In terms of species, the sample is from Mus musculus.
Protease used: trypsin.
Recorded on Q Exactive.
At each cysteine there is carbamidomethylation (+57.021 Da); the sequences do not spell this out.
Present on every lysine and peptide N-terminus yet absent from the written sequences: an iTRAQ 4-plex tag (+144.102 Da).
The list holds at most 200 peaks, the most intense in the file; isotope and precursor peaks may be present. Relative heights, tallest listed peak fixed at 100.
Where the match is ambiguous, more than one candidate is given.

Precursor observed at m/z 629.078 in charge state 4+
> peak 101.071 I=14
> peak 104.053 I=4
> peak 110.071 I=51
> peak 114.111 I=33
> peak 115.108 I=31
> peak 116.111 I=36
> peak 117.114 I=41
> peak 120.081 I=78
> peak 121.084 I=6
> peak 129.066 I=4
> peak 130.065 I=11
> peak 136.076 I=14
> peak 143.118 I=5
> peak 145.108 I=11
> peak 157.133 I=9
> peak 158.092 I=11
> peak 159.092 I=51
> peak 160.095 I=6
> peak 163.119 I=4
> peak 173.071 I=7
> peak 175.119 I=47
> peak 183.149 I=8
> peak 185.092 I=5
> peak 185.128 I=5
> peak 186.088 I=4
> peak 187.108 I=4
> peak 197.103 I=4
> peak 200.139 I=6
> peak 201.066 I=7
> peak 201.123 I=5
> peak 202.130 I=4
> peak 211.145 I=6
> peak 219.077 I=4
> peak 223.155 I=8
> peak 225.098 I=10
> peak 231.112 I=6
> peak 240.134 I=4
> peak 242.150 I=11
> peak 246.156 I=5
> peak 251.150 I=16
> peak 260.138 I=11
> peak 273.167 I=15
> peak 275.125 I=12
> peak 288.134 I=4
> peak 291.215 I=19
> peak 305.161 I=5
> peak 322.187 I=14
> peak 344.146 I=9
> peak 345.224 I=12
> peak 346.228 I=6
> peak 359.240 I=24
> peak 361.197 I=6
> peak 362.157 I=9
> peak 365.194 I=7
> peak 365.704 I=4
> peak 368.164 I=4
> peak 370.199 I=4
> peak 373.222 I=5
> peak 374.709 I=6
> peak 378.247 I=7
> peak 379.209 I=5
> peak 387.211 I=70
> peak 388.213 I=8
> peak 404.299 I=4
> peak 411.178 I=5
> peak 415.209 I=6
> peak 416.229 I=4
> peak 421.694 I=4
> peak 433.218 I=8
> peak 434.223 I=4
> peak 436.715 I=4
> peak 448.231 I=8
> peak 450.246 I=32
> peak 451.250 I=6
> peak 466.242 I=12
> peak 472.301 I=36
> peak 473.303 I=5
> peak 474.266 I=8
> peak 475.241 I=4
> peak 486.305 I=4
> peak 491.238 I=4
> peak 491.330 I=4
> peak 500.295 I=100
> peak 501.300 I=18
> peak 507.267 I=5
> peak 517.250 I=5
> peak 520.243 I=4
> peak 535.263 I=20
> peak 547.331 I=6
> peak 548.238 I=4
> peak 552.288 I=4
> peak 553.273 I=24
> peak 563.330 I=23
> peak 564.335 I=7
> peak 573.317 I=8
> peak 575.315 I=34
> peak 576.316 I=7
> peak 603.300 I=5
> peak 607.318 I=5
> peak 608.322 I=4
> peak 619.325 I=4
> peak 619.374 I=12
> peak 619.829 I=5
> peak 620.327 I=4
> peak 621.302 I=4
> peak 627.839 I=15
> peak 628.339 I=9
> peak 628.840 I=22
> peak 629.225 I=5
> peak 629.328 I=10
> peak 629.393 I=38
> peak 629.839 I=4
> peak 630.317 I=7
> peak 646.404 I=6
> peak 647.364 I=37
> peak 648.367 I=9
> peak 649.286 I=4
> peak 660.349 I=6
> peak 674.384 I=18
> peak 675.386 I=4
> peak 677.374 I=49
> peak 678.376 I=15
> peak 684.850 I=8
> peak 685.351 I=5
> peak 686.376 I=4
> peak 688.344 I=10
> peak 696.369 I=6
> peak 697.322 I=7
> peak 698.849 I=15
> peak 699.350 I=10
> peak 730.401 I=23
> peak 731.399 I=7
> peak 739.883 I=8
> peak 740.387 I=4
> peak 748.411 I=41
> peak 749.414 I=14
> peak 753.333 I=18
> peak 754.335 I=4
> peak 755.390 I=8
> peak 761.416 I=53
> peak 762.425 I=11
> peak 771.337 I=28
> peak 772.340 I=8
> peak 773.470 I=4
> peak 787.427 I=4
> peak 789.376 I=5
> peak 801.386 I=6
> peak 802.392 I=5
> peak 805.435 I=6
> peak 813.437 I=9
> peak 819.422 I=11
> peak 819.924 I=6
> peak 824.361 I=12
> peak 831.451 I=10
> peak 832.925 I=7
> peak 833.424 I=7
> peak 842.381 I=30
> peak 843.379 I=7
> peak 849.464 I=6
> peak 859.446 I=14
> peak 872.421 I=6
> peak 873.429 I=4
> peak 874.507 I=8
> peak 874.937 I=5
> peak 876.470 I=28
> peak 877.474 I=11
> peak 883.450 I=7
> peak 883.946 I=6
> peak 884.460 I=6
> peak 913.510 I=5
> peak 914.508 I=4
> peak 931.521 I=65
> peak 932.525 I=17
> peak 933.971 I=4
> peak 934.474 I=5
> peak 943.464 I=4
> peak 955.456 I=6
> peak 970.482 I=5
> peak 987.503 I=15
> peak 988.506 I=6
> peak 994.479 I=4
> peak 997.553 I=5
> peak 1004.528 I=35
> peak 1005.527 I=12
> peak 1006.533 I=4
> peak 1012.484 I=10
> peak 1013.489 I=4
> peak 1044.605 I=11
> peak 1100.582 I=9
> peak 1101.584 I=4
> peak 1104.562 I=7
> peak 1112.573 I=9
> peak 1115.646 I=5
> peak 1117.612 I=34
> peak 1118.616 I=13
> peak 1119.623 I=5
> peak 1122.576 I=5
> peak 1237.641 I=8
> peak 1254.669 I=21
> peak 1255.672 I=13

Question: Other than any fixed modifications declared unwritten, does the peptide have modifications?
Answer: None.

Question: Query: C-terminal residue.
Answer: R, arginine.

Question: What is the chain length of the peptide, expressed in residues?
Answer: 19 residues.

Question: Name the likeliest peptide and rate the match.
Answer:
* QNLFTTWSHHLQQANIQFR | confident, 99%

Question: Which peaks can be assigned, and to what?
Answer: 175.119: y1 | 322.187: y2 | 450.246: y3 | 563.330: y4 | 677.374: y5 | 374.709: y6++ | 876.470: y7 | 1004.528: y8 | 1117.612: y9 | 1254.669: y10 | 696.369: y11++ | 739.883: y12++ | 832.925: y13++ | 933.971: y15++ | 273.167: b1 | 387.211: b2 | 500.295: b3 | 647.364: b4 | 748.411: b5 | 849.464: b6 | 1122.576: b8 | 698.849: b10++ | 755.390: b11++ | 819.422: b12++ | 883.450: b13++ | 158.092: y1-NH3 | 305.161: y2-NH3 | 433.218: y3-NH3 | 660.349: y5-NH3 | 859.446: y7-NH3 | 987.503: y8-NH3 | 1100.582: y9-NH3 | 1237.641: y10-NH3 | 619.325: y10-NH3++ | 730.401: b5-H2O | 831.451: b6-H2O | 1104.562: b8-H2O | 874.937: b13-NH3++ | 472.301: a3 | 186.088: AN internal | 197.103: SH-CO internal | 223.155: HL-CO internal | 225.098: SH internal | 242.150: LQ internal | 251.150: HL internal | 260.138: TW-CO internal | 275.125: HH internal | 288.134: TW internal | 344.146: SHH-H2O internal | 362.157: SHH internal | 379.209: HLQ internal | 411.178: WSH internal | 475.241: SHHL internal | 507.267: HLQQ internal | 548.238: WSHH internal | 101.071: imm(Q) | 110.071: imm(H) | 120.081: imm(F) | 159.092: imm(W) | 145.108: whole tag | 114.111: tag reporter | 115.108: tag reporter | 116.111: tag reporter | 117.114: tag reporter | 121.084: imm(F) isotope | 160.095: imm(W) isotope | 388.213: b2 isotope | 434.223: y3-NH3 isotope | 451.250: y3 isotope | 473.303: a3 isotope | 501.300: b3 isotope | 564.335: y4 isotope | 619.829: y10-NH3++ isotope | 620.327: y10-NH3++ 2nd isotope | 648.367: b4 isotope | 678.376: y5 isotope | 699.350: b10++ isotope | 731.399: b5-H2O isotope | 740.387: y12++ isotope | 749.414: b5 isotope | 819.924: b12++ isotope | 833.424: y13++ isotope | 877.474: y7 isotope | 883.946: b13++ isotope | 934.474: y15++ isotope | 988.506: y8-NH3 isotope | 1005.527: y8 isotope | 1006.533: y8 2nd isotope | 1101.584: y9-NH3 isotope | 1118.616: y9 isotope | 1119.623: y9 2nd isotope | 1255.672: y10 isotope

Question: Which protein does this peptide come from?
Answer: Cytoplasmic dynein 1 heavy chain 1 (Dync1h1, Q9JHU4), residues 3524 to 3542.

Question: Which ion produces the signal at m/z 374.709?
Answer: The peak at m/z 374.709 is assigned to y6++, which represents the last 6 residues (ANIQFR), charge 2+.